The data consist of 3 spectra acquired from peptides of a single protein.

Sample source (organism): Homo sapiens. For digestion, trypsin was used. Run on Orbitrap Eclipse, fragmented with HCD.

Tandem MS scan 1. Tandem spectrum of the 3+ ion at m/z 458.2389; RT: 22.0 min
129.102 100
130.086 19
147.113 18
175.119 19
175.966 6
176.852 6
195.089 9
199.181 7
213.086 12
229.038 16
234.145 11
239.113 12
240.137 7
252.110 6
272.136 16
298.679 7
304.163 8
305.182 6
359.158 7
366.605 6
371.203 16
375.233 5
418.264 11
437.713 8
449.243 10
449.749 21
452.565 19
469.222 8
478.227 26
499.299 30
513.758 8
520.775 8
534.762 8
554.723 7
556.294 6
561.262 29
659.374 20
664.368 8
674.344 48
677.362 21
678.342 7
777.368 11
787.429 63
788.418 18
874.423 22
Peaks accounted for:
147.11 → y1 +K
234.15 → y2 +S
305.18 → y3 +A
418.26 → y4 +L
777.37 → y7 +DED
874.42 → y8 +P
437.71 → y8(2+)
272.14 → b2 +RD
371.20 → b3 +V
499.30 → b4 +K
298.68 → b5(2+) +P
478.23 → b8(2+) +DED
534.76 → b9(2+) +L
129.10 → y1-18
130.09 → y1-17
469.22 → b8-18(2+)
452.57 → precursor-17(3+)
Interpretation: RDVKPDEDLASK - 99%

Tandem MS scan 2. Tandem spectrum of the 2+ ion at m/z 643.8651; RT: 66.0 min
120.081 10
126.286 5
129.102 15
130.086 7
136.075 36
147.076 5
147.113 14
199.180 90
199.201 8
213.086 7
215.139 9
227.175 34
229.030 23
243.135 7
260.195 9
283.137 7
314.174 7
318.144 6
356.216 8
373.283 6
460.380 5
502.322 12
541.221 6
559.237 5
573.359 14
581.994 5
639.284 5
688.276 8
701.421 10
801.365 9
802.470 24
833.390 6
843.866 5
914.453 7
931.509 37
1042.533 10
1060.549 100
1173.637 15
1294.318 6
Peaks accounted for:
147.11 → y1 +K
260.20 → y2 +L
373.28 → y3 +L
502.32 → y4 +E
573.36 → y5 +A
701.42 → y6 +Q
802.47 → y7 +T
931.51 → y8 +E
1060.55 → y9 +E
1173.64 → y10 +L
227.18 → b2 +LL
356.22 → b3 +E
914.45 → b8
129.10 → y1-18
130.09 → y1-17
1042.53 → y9-18
199.18 → a2
215.14 → internal LE-28
243.14 → internal LE
Interpretation: LLEETQAELLK - 99%

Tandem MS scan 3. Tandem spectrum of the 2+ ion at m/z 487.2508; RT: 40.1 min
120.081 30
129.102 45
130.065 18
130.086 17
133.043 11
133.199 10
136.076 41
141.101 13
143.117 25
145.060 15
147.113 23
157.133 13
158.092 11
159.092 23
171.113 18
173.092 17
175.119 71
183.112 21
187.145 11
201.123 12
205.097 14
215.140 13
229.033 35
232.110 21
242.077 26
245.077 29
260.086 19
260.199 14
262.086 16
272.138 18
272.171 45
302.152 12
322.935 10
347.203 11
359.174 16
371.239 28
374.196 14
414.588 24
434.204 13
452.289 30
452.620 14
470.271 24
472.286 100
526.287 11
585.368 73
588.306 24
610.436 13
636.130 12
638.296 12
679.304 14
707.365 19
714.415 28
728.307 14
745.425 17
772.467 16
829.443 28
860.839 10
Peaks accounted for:
175.12 → y1 +R
272.17 → y2 +P
371.24 → y3 +V
472.29 → y4 +T
585.37 → y5 +L
714.42 → y6 +E
829.44 → y7 +D
145.06 → b2 +GS
260.09 → b3 +D
158.09 → y1-17
242.08 → b3-18
Interpretation: GSDELTVPR - 99%

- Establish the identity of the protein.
  SRC kinase signaling inhibitor 1 (SRCIN1, Q9C0H9).

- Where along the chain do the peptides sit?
  RDVKPDEDLASK (372-383), LLEETQAELLK (933-943), GSDELTVPR (986-994).

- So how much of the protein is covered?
  covered=32; length=1183 residues; coverage=3%